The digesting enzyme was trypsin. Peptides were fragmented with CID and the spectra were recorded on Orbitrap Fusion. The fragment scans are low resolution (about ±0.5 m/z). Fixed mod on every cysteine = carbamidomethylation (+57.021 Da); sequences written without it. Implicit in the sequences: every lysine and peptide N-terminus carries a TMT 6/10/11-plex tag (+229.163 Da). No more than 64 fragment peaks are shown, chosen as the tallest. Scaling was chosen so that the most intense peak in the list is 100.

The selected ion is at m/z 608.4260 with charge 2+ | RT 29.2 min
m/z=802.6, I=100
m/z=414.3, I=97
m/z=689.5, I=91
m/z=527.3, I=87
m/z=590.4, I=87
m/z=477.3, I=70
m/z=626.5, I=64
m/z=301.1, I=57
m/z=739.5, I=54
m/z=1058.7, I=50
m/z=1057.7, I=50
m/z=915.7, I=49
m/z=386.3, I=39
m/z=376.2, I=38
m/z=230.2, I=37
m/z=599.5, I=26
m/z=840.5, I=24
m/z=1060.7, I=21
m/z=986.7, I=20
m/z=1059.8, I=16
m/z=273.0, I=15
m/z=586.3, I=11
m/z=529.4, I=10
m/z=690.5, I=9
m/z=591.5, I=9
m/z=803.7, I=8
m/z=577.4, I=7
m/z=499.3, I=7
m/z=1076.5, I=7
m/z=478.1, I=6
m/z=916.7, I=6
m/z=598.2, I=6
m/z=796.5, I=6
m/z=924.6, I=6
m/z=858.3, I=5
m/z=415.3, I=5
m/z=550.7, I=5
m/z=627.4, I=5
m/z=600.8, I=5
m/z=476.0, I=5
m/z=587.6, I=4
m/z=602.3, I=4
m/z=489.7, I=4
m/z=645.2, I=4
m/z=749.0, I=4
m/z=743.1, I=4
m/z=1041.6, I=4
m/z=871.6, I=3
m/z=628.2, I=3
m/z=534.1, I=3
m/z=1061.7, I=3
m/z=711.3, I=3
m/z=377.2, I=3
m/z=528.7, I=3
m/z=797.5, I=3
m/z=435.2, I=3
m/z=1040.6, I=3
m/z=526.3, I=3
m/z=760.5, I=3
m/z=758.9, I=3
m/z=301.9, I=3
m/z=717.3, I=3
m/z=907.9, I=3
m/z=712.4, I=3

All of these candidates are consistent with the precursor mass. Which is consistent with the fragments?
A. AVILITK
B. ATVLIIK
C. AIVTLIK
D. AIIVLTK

AIIVLTK, choice D. Count the b and y ions that match: 8 for A, 6 for B, 8 for C and 12 for D.

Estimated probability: 99%
Peak identities: {"301.1": "b1", "376.2": "y1", "377.2": "y1 isotope", "386.3": "a2", "414.3": "b2", "415.3": "b2 isotope", "477.3": "y2", "478.1": "y2 isotope", "499.3": "a3", "527.3": "b3", "590.4": "y3", "591.5": "y3 isotope", "599.5": "parent-H2O++", "626.5": "b4", "627.4": "b4 isotope", "689.5": "y4", "690.5": "y4 isotope", "739.5": "b5", "802.6": "y5", "803.7": "y5 isotope", "840.5": "b6", "915.7": "y6", "916.7": "y6 isotope"}